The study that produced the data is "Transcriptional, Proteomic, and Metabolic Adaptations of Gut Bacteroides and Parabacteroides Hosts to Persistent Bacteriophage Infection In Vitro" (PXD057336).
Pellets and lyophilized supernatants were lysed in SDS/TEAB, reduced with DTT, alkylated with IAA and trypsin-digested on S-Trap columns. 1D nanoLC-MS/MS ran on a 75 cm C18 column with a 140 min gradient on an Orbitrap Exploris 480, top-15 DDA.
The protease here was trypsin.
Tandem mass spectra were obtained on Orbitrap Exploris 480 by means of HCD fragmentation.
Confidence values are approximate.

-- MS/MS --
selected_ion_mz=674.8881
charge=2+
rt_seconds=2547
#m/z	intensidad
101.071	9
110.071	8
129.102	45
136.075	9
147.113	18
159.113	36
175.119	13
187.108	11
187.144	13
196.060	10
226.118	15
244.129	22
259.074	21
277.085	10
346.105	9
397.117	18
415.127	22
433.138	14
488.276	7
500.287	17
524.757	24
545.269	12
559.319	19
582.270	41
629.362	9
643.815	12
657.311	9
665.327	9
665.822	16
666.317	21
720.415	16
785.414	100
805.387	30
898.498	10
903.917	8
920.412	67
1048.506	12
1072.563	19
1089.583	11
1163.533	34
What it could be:
* HRVVEVPASNLK, probability 0.90
PTMs: none
Molecular formula: C59H101N19O17
Calculated mass: 1347.7623 Da
Error: -0.5 ppm
Explained intensity: 17%
Bond coverage: 4 of 11
Neutral mass: 1347.762 Da
Order not fixed by the main ion series: H1-V6, P7-S9
Peak assignments: y1 = 147.113, y6 = 629.362, b6 = 720.415, b9++ = 488.276, b10 = 1089.583, y1-H2O = 129.102, b10-NH3 = 1072.563, imm(H) = 110.071